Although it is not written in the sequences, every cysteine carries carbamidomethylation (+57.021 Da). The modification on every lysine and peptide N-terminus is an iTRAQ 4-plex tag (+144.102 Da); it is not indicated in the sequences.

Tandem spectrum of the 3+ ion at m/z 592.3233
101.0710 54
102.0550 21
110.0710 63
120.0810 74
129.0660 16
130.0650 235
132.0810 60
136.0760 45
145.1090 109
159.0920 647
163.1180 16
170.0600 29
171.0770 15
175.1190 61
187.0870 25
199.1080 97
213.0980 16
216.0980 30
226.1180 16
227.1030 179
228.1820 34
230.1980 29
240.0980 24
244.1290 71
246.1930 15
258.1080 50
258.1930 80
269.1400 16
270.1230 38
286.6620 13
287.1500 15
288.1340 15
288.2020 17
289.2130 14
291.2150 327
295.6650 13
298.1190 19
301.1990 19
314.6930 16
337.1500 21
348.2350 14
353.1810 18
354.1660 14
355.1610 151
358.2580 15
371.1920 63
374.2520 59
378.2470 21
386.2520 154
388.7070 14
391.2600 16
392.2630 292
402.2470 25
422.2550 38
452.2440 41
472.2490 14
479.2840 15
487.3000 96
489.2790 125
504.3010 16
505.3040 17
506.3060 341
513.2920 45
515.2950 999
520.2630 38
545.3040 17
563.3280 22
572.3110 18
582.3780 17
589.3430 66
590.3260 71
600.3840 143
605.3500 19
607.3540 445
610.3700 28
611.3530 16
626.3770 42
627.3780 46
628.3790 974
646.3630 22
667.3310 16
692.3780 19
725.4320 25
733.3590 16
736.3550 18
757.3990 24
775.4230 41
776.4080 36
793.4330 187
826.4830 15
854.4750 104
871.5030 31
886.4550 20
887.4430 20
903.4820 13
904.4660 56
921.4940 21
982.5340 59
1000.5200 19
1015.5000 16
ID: LQELPEQWTNTK (99%)
Mods: only the fixed ones
Elemental formula: C74[13C]6H127N19[15N]2O24
Monoisotopic mass: 1773.9505 Da
Error: -1.4 ppm
Intensity explained: 80%
Bond coverage: 11 of 11
Order not fixed by the main ion series: none
Labelled peaks: 101.0710 [imm(Q)] | 102.0550 [imm(E)] | 145.1090 [cleaved tag] | 159.0920 [imm(W)] | 199.1080 [PE-CO internal] | 216.0980 [TN internal] | 227.1030 [PE internal] | 230.1980 [a1] | 240.0980 [QE-H2O internal] | 258.1080 [QE internal] | 258.1930 [b1] | 270.1230 [WT-H2O internal] | 288.1340 [WT internal] | 291.2150 [y1] | 295.6650 [y4-NH3^2] | 337.1500 [PEQ-H2O internal] | 353.1810 [QEL-H2O internal] | 355.1610 [PEQ internal] | 358.2580 [a2] | 371.1920 [QEL internal] | 374.2520 [y2-H2O] | 386.2520 [b2] | 388.7070 [y5-NH3^2] | 392.2630 [y2] | 452.2440 [y6-H2O^2] | 487.3000 [a3] | 489.2790 [y3-NH3] | 506.3060 [y3] | 515.2950 [b3] | 589.3430 [y4-H2O] | 590.3260 [y4-NH3] | 600.3840 [a4] | 607.3540 [y4] | 610.3700 [b4-H2O] | 611.3530 [b4-NH3] | 628.3790 [b4] | 725.4320 [b5] | 775.4230 [y5-H2O] | 776.4080 [y5-NH3] | 793.4330 [y5] | 826.4830 [a6] | 854.4750 [b6] | 903.4820 [y6-H2O] | 904.4660 [y6-NH3] | 921.4940 [y6] | 982.5340 [b7]

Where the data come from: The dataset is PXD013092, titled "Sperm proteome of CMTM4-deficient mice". The specimen is from Mus musculus. Recorded for this sample: material: sperm; itraq mix: Cmtm4 knockout and wild type. Proteins were cut into peptides with trypsin. Mass spectrometer used: Q Exactive.